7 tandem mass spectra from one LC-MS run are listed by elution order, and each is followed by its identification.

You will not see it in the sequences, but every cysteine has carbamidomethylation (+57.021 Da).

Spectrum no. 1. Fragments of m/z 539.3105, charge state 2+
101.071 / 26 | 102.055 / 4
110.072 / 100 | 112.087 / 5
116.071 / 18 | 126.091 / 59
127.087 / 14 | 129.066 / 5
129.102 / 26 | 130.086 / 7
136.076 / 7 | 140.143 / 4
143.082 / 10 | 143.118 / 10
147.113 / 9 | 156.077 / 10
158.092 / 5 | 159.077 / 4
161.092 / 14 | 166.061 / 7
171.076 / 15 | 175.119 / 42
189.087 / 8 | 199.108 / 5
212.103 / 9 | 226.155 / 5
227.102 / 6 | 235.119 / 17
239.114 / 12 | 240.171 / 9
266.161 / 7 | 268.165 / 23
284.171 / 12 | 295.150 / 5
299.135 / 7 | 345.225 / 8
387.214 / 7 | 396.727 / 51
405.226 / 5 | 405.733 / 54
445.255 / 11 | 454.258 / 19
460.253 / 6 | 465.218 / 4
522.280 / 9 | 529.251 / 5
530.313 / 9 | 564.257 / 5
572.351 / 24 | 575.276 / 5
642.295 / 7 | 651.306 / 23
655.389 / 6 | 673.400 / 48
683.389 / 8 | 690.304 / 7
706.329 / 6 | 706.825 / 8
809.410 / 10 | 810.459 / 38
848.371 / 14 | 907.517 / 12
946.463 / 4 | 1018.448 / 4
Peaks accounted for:
175.119: y1 +R
572.351: y5
673.400: y6 +T
810.459: y7 +H
405.733: y7++
907.517: y8 +P
454.258: y8++
268.165: b2 +K(+42.01)P
405.226: b3 +H
158.092: y1-NH3
655.389: y6-H2O
396.727: y7-H2O++
445.255: y8-H2O++
387.214: b3-H2O
143.118: a1
240.171: a2
235.119: internal PH
239.114: internal HT
101.071: immonium Q
110.072: immonium H
112.087: immonium R-NH3
126.091: immonium K(ac)-NH3
Rank 1: K(+42.01)PHTAQVVR (confidence 98%)
Modifications: acetylation on K1; Intensity explained: 62%; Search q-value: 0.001; Source protein: FAD-binding FR-type domain-containing protein (SCO1623, Q9RJ78); Precursor neutral mass: 1076.606 Da; Order not fixed by the main ion series: A5-V8

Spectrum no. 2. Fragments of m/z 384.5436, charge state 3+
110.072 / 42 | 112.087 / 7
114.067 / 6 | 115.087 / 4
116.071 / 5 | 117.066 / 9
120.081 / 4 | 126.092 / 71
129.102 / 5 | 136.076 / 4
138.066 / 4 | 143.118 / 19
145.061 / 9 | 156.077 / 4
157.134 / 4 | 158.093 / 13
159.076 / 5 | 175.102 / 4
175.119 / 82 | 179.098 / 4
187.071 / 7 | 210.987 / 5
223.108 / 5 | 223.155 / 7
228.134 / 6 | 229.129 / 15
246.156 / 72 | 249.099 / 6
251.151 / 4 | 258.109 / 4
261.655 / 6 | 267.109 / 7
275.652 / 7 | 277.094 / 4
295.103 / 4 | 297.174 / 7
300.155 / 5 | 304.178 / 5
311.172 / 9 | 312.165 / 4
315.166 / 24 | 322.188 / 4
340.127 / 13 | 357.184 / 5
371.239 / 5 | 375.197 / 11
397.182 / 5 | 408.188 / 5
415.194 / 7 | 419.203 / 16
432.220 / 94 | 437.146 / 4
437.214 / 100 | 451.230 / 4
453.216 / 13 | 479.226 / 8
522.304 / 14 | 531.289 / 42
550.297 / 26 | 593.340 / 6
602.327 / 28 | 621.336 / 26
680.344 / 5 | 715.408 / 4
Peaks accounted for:
175.119: y1 +R
246.156: y2 +A
375.197: y3 +E
432.220: y4 +G
531.289: y5 +V
602.327: y6 +A
715.408: y7 +I
300.155: b2 +K(+42.01)E
437.214: b3 +H
550.297: b4 +I
275.652: b4++
621.336: b5 +A
311.172: b5++
158.093: y1-NH3
229.129: y2-NH3
357.184: y3-H2O
179.098: y3-H2O++
415.194: y4-NH3
419.203: b3-H2O
143.118: a1
522.304: a4
593.340: a5
159.076: internal GE-CO
187.071: internal GE
223.155: internal HI-CO
228.134: internal AVG
249.099: internal EH-H2O
251.151: internal HI
258.109: internal GEA
267.109: internal EH
322.188: internal HIA
451.230: internal EHIA
110.072: immonium H
112.087: immonium R-NH3
126.092: immonium K(ac)-NH3
Rank 1: K(+42.01)EHIAVGEAR (confidence 99%)
Modifications: acetylation on K1; Intensity explained: 81%; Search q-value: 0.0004; Source protein: Small ribosomal subunit protein uS2 (rpsB, O31212); Precursor neutral mass: 1150.609 Da; Order not fixed by the main ion series: K1-E2

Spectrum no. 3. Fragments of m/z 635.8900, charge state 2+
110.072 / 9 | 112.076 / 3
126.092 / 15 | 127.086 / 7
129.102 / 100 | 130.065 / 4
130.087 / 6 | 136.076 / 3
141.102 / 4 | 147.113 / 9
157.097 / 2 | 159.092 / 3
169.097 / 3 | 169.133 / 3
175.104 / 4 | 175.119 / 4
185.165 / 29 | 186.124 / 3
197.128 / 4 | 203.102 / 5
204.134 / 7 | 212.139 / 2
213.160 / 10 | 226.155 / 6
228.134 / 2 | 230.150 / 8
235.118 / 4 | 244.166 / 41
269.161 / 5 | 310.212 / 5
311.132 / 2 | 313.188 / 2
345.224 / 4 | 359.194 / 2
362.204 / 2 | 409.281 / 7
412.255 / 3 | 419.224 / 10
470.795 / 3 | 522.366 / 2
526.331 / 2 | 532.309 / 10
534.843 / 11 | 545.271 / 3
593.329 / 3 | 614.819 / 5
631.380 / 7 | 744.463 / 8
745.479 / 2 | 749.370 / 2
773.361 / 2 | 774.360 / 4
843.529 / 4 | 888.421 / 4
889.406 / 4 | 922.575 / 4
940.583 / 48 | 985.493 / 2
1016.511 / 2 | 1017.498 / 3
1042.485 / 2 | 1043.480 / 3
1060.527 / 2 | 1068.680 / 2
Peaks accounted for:
147.113: y1 +K
204.134: y2 +G
362.204: y4 +GT
419.224: y5 +G
532.309: y6 +I
631.380: y7 +V
744.463: y8 +L
843.529: y9 +V
940.583: y10 +P
470.795: y10++
1068.680: y11 +K
534.843: y11++
203.102: b2 +TT
129.102: y1-H2O
130.087: y1-NH3
186.124: y2-H2O
922.575: y10-H2O
526.331: y11-NH3++
313.188: b3-H2O
228.134: internal IGG
310.212: internal PVL
409.281: internal PVLV
522.366: internal PVLVI
Rank 1: TTKPVLVIGGTGK (confidence 99%)
Modifications: none; Intensity explained: 54%; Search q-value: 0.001; Source protein: NAD(P)-binding domain-containing protein (SCO6283, Q93S06); Precursor neutral mass: 1269.765 Da; Order not fixed by the main ion series: G10-T11

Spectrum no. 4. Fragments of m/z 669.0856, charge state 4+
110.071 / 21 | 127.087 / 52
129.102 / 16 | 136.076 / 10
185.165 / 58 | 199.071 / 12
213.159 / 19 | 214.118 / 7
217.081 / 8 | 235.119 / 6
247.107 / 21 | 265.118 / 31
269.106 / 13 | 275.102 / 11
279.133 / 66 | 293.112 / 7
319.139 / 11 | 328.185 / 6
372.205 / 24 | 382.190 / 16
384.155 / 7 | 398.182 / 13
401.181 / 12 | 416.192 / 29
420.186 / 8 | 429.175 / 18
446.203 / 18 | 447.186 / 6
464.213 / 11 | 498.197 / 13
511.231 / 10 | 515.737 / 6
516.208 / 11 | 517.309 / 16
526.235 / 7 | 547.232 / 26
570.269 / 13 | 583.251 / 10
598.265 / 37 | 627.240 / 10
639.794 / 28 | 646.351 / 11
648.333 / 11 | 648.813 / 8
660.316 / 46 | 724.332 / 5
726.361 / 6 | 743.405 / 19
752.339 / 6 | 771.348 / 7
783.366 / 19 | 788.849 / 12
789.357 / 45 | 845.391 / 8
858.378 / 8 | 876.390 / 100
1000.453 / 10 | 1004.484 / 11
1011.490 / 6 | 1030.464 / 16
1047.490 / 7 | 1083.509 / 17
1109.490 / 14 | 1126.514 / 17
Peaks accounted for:
517.309: y5
646.351: y6 +E
743.405: y7 +P
372.205: y7++
724.332: b12++
788.849: b13++ +E
526.235: b13+++
845.391: b14++ +L
110.071: immonium H
Rank 1: NFHTHK(+42.01)GSFPHDELIGAPEGSVVR (confidence 90%)
Modifications: acetylation on K6; Intensity explained: 11%; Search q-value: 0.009; Source protein: tRNA (adenine(58)-N(1))-methyltransferase TrmI (SCO1651, Q9RJ57); Precursor neutral mass: 2672.313 Da; Order not fixed by the main ion series: N1-D12, I15-A17, G20-R24

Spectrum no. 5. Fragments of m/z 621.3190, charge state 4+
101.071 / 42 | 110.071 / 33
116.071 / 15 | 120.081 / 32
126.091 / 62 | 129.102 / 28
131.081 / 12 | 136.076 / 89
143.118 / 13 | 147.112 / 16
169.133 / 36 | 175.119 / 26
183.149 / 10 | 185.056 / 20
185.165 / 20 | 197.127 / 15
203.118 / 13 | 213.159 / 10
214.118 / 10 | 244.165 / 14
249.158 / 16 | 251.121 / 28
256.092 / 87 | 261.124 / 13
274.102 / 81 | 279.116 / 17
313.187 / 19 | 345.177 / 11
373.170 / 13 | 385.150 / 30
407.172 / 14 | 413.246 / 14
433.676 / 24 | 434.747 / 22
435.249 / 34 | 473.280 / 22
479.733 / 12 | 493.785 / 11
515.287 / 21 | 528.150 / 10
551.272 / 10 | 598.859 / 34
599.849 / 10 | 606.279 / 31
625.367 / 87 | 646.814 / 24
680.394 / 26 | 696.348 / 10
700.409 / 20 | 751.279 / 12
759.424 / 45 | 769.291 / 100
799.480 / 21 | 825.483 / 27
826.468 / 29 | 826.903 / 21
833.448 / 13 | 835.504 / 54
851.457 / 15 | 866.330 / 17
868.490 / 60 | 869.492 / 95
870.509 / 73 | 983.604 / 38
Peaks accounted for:
147.112: y1 +K
700.409: y6
799.480: y7 +V
870.509: y8 +A
983.604: y9 +I
598.859: y12++ +GGV
680.394: y13++ +Y
759.424: y15++ +SA
769.291: b6
385.150: b6++
433.676: b7++ +P
129.102: y1-H2O
751.279: b6-H2O
143.118: a1
214.118: internal GGV
528.150: internal HDCD
110.071: immonium H
126.091: immonium K(ac)-NH3
136.076: immonium Y
Rank 1: K(+42.01)AHDCDPVSAYGGVIAVNRPVSK (confidence 90%)
Modifications: acetylation on K1; Intensity explained: 36%; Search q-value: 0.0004; Source protein: Bifunctional purine biosynthesis protein PurH (purH, Q9KY50); Precursor neutral mass: 2481.247 Da; Order not fixed by the main ion series: K1-D6, S9-A10, G12-V14, N18-S22

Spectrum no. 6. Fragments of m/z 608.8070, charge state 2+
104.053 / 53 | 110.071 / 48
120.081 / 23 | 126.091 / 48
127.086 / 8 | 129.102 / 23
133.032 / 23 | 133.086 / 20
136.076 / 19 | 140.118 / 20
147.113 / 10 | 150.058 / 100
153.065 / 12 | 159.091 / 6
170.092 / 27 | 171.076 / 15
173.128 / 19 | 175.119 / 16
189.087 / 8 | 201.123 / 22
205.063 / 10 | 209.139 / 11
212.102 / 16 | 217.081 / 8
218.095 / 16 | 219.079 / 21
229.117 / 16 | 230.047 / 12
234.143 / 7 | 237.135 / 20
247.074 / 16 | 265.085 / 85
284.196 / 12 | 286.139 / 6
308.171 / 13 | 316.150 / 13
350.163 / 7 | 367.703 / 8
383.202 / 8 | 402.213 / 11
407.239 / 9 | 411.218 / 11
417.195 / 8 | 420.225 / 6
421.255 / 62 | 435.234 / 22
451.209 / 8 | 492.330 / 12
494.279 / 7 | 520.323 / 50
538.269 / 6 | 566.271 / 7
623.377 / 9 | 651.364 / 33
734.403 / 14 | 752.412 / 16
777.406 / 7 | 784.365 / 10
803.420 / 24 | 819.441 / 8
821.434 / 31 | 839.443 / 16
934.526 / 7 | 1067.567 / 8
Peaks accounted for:
150.058: y1 +M
265.085: y2 +D
284.196: b2 +IK(+42.01)
421.255: b3 +H
520.323: b4 +V
651.364: b5 +M
752.412: b6 +T
839.443: b7 +S
420.225: b7++
247.074: y2-H2O
734.403: b6-H2O
367.703: b6-H2O++
821.434: b7-H2O
411.218: b7-H2O++
492.330: a4
171.076: internal TS-H2O
173.128: internal SL-CO
189.087: internal TS
201.123: internal SL
209.139: internal HV-CO
229.117: internal LD
237.135: internal HV
308.171: internal K(+42.01)H
316.150: internal SLD
407.239: internal K(+42.01)HV
417.195: internal TSLD
104.053: immonium M
110.071: immonium H
126.091: immonium K(ac)-NH3
Rank 1: IK(+42.01)HVMTSLDM (confidence 99%)
Modifications: acetylation on K2; Intensity explained: 63%; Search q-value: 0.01; Source protein: Aldehyde dehydrogenase (SCO5657, O86742); Precursor neutral mass: 1215.599 Da; Order not fixed by the main ion series: I1-K2

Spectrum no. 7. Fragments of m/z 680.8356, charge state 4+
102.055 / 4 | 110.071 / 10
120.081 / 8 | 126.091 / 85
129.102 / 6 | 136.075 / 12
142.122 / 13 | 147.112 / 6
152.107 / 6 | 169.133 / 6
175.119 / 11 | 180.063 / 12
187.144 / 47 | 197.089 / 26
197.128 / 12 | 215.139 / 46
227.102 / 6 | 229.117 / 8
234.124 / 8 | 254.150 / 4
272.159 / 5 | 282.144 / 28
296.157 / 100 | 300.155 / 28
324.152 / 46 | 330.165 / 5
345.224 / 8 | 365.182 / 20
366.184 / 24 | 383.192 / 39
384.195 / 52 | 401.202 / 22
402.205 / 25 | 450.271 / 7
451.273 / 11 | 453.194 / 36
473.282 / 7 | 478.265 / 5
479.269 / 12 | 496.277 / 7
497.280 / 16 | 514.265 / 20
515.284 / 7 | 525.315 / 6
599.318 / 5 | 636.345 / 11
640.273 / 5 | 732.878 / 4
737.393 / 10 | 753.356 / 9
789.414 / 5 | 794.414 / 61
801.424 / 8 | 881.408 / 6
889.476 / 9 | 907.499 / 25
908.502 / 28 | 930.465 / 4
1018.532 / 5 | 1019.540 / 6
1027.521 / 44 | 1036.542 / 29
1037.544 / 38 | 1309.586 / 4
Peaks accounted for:
147.112: y1 +K
525.315: y4 +HLQ
801.424: y6 +FE
930.465: y7 +E
1027.521: y8 +P
514.265: y8++
599.318: y9++ +K(+42.01)
215.139: b2 +LT
129.102: y1-H2O
636.345: y5-H2O
197.128: b2-H2O
753.356: b14-H2O++
187.144: a2
330.165: internal TLD
640.273: internal PEFEH
102.055: immonium E
110.071: immonium H
120.081: immonium F
126.091: immonium K(ac)-NH3
136.075: immonium Y
Rank 1: LTLDYTTDHYGAATK(+42.01)PEFEHLQK (confidence 90%)
Modifications: acetylation on K15; Intensity explained: 30%; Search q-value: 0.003; Source protein: Lipoprotein oligopeptide binding protein (SCO1655, Q9RJ53); Precursor neutral mass: 2719.313 Da; Order not fixed by the main ion series: L1-T2, L3-T14, F18-E19, H20-Q22

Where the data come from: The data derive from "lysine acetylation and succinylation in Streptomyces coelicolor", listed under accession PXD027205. The biological source of the sample is Streptomyces coelicolor. Mycelium from TSB with 50 mM glucose was lysed in urea buffer with deacetylase inhibitors, TCA-precipitated and trypsin-digested. Acetyl- or succinyl-lysine peptides were enriched with antibody beads and run by nanoLC-MS/MS, data-dependent top 20, on a Q Exactive Orbitrap. Sample details: strain: M145; material: mycelium cells; medium: TSB with 50 mM glucose; time: log phase, 2 days. Cleaved with trypsin. For these measurements the instrument was Q Exactive HF-X and fragmentation was done by HCD.